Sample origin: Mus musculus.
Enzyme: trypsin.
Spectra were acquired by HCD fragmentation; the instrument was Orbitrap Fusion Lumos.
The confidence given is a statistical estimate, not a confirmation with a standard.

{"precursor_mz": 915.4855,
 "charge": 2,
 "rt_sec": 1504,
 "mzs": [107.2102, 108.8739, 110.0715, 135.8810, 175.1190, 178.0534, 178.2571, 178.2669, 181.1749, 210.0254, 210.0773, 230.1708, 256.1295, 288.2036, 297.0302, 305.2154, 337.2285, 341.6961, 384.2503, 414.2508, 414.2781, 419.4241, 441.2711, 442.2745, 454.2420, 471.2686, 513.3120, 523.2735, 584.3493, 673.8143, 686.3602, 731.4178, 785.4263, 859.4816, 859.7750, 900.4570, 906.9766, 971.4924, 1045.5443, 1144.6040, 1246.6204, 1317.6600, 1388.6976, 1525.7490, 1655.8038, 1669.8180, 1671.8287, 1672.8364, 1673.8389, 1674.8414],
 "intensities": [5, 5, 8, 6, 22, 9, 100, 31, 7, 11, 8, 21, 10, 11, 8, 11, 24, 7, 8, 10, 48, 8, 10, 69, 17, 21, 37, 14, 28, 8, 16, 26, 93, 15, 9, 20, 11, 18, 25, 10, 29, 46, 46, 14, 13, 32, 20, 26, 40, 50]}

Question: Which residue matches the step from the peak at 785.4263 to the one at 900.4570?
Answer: The interval measures 115.0307 and matches aspartate (D), residue mass 115.0269.

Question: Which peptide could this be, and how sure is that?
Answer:
1) [TMTpro]-HAAFQADVSQGPAAR (prob. 99%)

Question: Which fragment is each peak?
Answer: imm(H) 110.0715, y1 175.1190, tag ion 305.2154, y4 414.2508, a1 414.2781, b1 442.2745, y5-NH3 454.2420, y5 471.2686, b2 513.3120, b7++ 523.2735, b3 584.3493, y7 686.3602, b4 731.4178, y8 785.4263, b5 859.4816, y9 900.4570, p-NH3++ 906.9766, y10 971.4924, b7 1045.5443, b8 1144.6040, y12 1246.6204, y13 1317.6600, y14 1388.6976

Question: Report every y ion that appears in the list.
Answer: y1, y4, y5, y7, y8, y9, y10, y12, y13 and y14.

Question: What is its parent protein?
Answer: (3R)-3-hydroxyacyl-CoA dehydrogenase (Hsd17b8, P50171), residues 67 to 81.

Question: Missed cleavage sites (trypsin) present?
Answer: No missed sites.